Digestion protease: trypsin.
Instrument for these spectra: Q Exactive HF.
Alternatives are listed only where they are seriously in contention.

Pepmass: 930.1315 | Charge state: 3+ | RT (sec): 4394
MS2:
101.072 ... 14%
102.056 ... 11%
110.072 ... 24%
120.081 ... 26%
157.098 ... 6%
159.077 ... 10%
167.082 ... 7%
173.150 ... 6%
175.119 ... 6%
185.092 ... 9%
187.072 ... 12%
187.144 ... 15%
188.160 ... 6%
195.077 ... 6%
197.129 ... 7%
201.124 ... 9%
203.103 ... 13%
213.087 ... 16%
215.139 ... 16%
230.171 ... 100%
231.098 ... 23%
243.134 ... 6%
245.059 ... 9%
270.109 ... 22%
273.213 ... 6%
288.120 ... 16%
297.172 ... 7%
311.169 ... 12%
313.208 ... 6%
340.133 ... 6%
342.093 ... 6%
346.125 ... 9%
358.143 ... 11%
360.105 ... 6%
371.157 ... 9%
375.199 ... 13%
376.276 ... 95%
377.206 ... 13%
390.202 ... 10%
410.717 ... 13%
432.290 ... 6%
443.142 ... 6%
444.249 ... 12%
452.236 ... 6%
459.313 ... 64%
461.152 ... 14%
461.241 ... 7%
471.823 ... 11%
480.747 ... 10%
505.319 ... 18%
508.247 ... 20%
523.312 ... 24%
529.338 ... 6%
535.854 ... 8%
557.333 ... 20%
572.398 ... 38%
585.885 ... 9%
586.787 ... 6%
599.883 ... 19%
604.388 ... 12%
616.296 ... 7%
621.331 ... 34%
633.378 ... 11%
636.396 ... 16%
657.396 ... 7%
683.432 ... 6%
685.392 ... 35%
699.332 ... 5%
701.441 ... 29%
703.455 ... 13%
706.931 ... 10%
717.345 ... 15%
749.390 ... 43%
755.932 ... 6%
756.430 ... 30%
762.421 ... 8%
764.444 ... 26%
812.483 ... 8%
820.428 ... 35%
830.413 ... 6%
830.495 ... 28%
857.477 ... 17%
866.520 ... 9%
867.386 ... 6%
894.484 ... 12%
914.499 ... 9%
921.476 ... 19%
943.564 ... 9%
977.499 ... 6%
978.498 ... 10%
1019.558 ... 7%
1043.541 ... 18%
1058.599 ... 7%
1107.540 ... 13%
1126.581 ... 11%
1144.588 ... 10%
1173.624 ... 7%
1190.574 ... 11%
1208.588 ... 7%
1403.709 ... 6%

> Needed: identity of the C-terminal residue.
The residue is lysine (K).

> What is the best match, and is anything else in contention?
(tmt)-M(ox)MLQATGETITEDDIEELM(ox)K(tmt)
Reliability: strong
Competing matches: n/a

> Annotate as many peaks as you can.
101.072 imm(Q) | 102.056 imm(E) | 230.171 tag ion | 270.109 internal TGE-H2O | 288.120 internal TGE | 342.093 internal EDD-H2O | 346.125 internal TED | 360.105 internal EDD | 376.276 y(1) | 377.206 b(1) | 444.249 b(2)-CH4SO | 459.313 y(2)-CH4SO | 461.152 internal TEDD | 508.247 b(2) | 523.312 y(2) | 557.333 b(3)-CH4SO | 572.398 y(3)-CH4SO | 621.331 b(3) | 636.396 y(3) | 685.392 b(4)-CH4SO | 701.441 y(4)-CH4SO | 749.390 b(4) | 756.430 b(5)-CH4SO | 820.428 b(5) | 857.477 b(6)-CH4SO | 894.484 y(5) | 914.499 b(7)-CH4SO | 921.476 b(6) | 943.564 y(6)-CH4SO | 978.498 b(7) | 1043.541 b(8)-CH4SO | 1058.599 y(7)-CH4SO | 1107.540 b(8) | 1144.588 b(9)-CH4SO | 1173.624 y(8)-CH4SO | 1190.574 b(9)-H2O | 1208.588 b(9) | 1403.709 y(10)-CH4SO